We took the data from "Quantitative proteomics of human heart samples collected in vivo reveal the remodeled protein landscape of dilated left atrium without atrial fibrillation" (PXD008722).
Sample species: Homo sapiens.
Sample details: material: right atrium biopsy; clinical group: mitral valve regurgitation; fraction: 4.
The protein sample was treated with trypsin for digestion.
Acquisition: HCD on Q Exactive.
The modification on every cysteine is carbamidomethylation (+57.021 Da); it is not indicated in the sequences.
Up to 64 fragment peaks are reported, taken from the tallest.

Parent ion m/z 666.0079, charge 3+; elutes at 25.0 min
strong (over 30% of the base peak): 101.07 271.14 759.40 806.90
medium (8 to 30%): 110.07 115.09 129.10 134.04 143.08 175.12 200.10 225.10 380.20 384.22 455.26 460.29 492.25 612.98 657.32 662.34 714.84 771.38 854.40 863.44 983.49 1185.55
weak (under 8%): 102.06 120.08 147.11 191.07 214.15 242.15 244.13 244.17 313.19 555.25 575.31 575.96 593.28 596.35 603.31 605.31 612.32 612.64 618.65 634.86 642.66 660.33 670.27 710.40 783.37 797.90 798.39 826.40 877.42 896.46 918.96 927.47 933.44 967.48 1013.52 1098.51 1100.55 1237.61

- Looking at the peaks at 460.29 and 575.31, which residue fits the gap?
  The spacing comes out at 115.02. That corresponds to aspartate (D), residue mass 115.03.

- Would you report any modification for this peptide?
  Modifications to report: none.

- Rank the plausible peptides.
  AAQLALDKSDSHPSDALTR (prob. 99%)

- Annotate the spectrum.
  101.07 Q immonium, 110.07 H immonium, 115.09 a2, 143.08 b2, 175.12 y1, 200.10 AQ internal, 214.15 QL-CO internal, 225.10 SH internal, 242.15 QL internal, 244.13 DK internal, 271.14 b3, 313.19 AQL internal, 380.20 y7^2+, 384.22 b4, 455.26 b5, 460.29 y4, 492.25 y9^2+, 575.31 y5, 575.96 y16^3+, 593.28 y11^2+, 618.65 y17^3+, 657.32 y12^2+, 660.33 precursor-NH3^3+, 662.34 y6, 714.84 y13^2+, 759.40 y7, 771.38 y14^2+, 797.90 y15-H2O^2+, 798.39 y15-H2O^2+ iso1, 806.90 y15^2+, 863.44 y16^2+, 896.46 y8, 918.96 y17-NH3^2+, 927.47 y17^2+, 983.49 y9, 1013.52 b10, 1098.51 y10, 1100.55 b11, 1185.55 y11, 1237.61 b12